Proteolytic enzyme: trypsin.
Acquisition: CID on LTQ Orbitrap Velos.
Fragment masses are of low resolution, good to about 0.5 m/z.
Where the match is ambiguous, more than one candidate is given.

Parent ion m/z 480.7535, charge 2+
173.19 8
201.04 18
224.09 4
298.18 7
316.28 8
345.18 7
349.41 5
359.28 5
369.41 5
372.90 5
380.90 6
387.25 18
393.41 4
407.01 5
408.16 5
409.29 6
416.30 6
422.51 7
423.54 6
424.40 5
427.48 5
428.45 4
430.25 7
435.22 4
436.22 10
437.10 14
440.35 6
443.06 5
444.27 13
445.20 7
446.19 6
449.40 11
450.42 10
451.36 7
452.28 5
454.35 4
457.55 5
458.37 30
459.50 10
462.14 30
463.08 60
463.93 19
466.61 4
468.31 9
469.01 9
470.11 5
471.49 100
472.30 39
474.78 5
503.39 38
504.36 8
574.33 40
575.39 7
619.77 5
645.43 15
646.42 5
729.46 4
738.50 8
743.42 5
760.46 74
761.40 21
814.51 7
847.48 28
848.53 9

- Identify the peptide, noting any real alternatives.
  ISDAAGDIAK - high

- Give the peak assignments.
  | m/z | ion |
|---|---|
| 503.39 | y5 |
| 574.33 | y6 |
| 645.43 | y7 |
| 760.46 | y8 |
| 847.48 | y9 |
| 201.04 | b2 |
| 316.28 | b3 |
| 387.25 | b4 |
| 458.37 | b5 |
| 814.51 | b9 |
| 298.18 | b3-H2O |
| 440.35 | b5-H2O |
| 173.19 | a2 |
| 359.28 | a4 |
| 430.25 | a5 |
| 471.49 | precursor-H2O++ |
| 459.50 | b5 M+1 |
| 504.36 | y5 M+1 |
| 575.39 | y6 M+1 |
| 646.42 | y7 M+1 |
| 761.40 | y8 M+1 |
| 848.53 | y9 M+1 |

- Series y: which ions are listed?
  y5, y6, y7, y8 and y9.

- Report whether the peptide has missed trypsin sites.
  Zero.

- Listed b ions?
  b2, b3, b4, b5 and b9.

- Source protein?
  Potassium channel protein (FQA18_10905, A0A558GA25), residues 90 to 99; the same sequence is also encoded elsewhere (other genes: 2).